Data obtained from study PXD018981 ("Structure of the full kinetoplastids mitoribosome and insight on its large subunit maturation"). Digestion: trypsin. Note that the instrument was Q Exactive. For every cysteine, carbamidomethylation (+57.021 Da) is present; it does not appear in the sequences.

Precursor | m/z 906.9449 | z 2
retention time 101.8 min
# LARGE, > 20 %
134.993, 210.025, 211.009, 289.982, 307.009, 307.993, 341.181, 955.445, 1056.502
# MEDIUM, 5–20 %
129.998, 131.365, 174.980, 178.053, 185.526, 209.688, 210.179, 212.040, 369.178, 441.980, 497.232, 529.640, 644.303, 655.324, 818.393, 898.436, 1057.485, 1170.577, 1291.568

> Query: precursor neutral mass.
Mass (neutral) 1811.875 Da, computed as (m/z − 1.00728) × 2.

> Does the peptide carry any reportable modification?
Yes. What should be reported: cyclisation to pyroglutamate on the N-terminus.

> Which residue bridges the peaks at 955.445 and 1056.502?
The gap amounts to 101.057; the matching residue is threonine (T) at residue mass 101.048.

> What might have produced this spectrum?
* [-17.0265]-QSGIQFLTHYNTHQR (high, 99%)

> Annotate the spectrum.
- a4, 341.181
- b4, 369.178
- b5, 497.232
- b6, 644.303
- y5, 655.324
- y6, 818.393
- precursor-NH3^2+, 898.436
- y7, 955.445
- y8, 1056.502

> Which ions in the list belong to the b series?
b4, b5 and b6.